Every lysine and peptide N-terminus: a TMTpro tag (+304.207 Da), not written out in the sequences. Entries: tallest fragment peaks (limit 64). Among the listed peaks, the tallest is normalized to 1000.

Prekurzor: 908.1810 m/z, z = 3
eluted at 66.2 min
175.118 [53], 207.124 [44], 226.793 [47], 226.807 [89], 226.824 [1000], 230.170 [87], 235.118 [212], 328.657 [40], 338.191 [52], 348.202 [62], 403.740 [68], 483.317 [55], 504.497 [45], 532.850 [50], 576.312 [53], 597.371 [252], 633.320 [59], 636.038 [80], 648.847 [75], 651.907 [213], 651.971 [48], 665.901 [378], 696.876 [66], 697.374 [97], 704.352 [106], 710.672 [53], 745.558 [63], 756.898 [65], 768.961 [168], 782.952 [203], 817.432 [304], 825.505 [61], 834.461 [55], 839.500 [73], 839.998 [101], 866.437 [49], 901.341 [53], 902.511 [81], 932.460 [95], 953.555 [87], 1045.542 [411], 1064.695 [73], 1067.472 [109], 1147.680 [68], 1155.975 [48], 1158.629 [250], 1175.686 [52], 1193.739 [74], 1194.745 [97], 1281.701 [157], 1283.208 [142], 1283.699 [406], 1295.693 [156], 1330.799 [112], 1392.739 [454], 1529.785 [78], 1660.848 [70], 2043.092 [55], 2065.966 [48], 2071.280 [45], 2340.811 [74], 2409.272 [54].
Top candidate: EKVVEHPHILDIAQQAMR (0.99)
PTMs: only the fixed ones
Elemental formula: C108[13C]14H202N30[15N]4O33S
Calculated mass: 2721.5245 Da
Intensity explained: 53%
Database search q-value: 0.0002
Measured neutral mass: 2721.521 Da
Peaks accounted for: y_1 +R at 175.118, y_5 at 633.320, y_6 +A at 704.352, y_7 +I at 817.432, y_8 +D at 932.460, y_9 +L at 1045.542, y_10 +I at 1158.629, y_11 +H at 1295.693, y_12 +P at 1392.739, y_12^2+ at 696.876, y_13 +H at 1529.785, b_3^2+ +EKV at 483.317, b_4 +V at 1064.695, b_4^2+ at 532.850, b_5 +E at 1193.739, b_5^2+ at 597.371, b_6 +H at 1330.799, b_6^2+ at 665.901, b_8^2+ +PH at 782.952, b_9^2+ +I at 839.500, b_11^2+ +LD at 953.555, y_13-NH3^2+ at 756.898, parent-NH3^3+ at 902.511, internal-HP-CO at 207.124, internal-HP at 235.118, internal-PHI at 348.202, internal-PHILD at 576.312, y_12^2+ M+1 at 697.374, b_9^2+ M+1 at 839.998, b_5 M+1 at 1194.745

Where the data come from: The peptides come from proteins digested with trypsin. The peptides were measured on Orbitrap Fusion Lumos.